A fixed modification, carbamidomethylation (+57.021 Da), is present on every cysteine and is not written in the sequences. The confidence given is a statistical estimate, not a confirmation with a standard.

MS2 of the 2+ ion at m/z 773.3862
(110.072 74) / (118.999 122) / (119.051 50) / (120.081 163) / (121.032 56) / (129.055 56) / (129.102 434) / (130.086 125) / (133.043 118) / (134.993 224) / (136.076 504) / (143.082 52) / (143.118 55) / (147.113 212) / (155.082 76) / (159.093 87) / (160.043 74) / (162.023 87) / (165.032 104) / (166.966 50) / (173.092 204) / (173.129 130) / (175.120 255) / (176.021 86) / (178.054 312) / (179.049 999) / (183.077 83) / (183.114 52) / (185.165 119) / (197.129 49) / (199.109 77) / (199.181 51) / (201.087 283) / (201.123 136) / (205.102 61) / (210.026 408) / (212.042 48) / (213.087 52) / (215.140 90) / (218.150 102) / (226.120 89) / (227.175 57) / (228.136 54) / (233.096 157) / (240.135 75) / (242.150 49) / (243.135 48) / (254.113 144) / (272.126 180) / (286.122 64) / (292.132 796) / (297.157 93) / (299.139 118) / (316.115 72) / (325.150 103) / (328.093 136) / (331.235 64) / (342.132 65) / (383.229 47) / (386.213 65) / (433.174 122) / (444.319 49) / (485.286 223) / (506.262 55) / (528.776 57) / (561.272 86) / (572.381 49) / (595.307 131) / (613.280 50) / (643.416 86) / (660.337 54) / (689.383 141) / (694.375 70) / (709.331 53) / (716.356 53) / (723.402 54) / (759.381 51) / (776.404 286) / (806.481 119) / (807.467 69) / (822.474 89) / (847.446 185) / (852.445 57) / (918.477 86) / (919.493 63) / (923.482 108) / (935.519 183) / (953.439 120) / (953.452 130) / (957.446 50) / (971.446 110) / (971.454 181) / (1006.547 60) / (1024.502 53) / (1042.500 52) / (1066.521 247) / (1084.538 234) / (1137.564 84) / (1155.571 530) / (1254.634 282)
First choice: MTAEKPDPTLAVIC
Match probability: 0.99
Modified residues: only the fixed ones | Chemical formula: C66H112N16O22S2 | Mass error: -0.0 ppm | Matched intensity: 31% | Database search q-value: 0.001 | Observed mass: 1544.758 Da | Residues whose order the peaks leave open: M1-T2, A3-E4, P6-T9
Ion assignments: 179.049 = y(1), 292.132 = y(2), 1155.571 = b(11), 1254.634 = b(12), 1066.521 = b(10)-H2O, 1084.538 = b(10), 971.454 = b(9), 233.096 = b(2), 595.307 = internal PDPTLA, 433.174 = b(4), 953.439 = b(9)-H2O, 133.043 = imm. C(cam), 561.272 = b(5), 1137.564 = b(11)-H2O, 286.122 = b(3)-H2O, 205.102 = a(2), 383.229 = internal PTLA

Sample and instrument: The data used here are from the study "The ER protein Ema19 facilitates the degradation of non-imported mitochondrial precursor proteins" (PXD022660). The study's record names Chlamydomonas reinhardtii and Saccharomyces cerevisiae. Recorded for this sample: material: cell lysate; medium: full medium with 2% glucose; extract: GFP-Trap co-immunoprecipitation, on-bead tryptic digest. The protease used was trypsin. The peptides were measured on Q Exactive HF. Fragment peaks have been charge-reduced to 1+ wherever their charge could be determined.